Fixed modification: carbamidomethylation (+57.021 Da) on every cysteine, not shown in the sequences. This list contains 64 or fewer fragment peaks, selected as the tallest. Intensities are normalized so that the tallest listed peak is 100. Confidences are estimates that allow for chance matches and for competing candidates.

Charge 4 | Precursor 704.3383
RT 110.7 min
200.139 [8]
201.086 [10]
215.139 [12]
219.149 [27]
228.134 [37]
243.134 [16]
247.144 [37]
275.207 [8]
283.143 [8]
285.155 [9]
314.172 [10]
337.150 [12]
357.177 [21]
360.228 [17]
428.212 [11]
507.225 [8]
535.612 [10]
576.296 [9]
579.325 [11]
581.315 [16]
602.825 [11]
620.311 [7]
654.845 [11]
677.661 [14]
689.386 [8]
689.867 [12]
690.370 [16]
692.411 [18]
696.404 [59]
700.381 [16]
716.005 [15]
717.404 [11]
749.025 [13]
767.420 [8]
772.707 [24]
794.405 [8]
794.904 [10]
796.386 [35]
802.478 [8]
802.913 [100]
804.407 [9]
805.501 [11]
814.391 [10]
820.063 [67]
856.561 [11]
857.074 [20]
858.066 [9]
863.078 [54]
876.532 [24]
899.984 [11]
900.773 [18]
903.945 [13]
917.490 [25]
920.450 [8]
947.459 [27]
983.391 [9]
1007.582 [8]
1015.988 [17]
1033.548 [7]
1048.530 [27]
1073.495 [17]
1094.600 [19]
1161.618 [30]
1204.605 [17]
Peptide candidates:
* (carb)-ALEAAAVDHSSDPEKFRDDLMNIAR, probability 65%
Precursor neutral mass: 2813.324 Da
Fragment assignments:
200.139 [8] a2
201.086 [10] int EA
215.139 [12] int LE-CO
219.149 [27] ?
228.134 [37] b2
243.134 [16] int LE
247.144 [37] ?
275.207 [8] ?
283.143 [8] ?
285.155 [9] ?
314.172 [10] int LEA
337.150 [12] ?
357.177 [21] b3
360.228 [17] ?
428.212 [11] b4
507.225 [8] ?
535.612 [10] y13+++
576.296 [9] ?
579.325 [11] ?
581.315 [16] ?
602.825 [11] ?
620.311 [7] ?
654.845 [11] ?
677.661 [14] y17+++
689.386 [8] ?
689.867 [12] y11++
690.370 [16] y11++ isotope
692.411 [18] ?
696.404 [59] ?
700.381 [16] y6-NH3
716.005 [15] y18+++
717.404 [11] y6
749.025 [13] y19+++
767.420 [8] ?
772.707 [24] y20+++
794.405 [8] y13-NH3++
794.904 [10] y13-NH3++ isotope
796.386 [35] y21+++
802.478 [8] ?
802.913 [100] y13++
804.407 [9] ?
805.501 [11] ?
814.391 [10] ?
820.063 [67] y22+++
856.561 [11] ?
857.074 [20] b23+++
858.066 [9] ?
863.078 [54] y23+++
876.532 [24] ?
899.984 [11] ?
900.773 [18] y24+++
903.945 [13] y15++
917.490 [25] ?
920.450 [8] ?
947.459 [27] y8
983.391 [9] ?
1007.582 [8] ?
1015.988 [17] y17++
1033.548 [7] ?
1048.530 [27] ?
1073.495 [17] y18++
1094.600 [19] ?
1161.618 [30] ?
1204.605 [17] ?

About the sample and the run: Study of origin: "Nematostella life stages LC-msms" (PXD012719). The sample was prepared from Nematostella vectensis. Protease for the digest: trypsin. Instrument used: Q Exactive. Fragmentation used: HCD.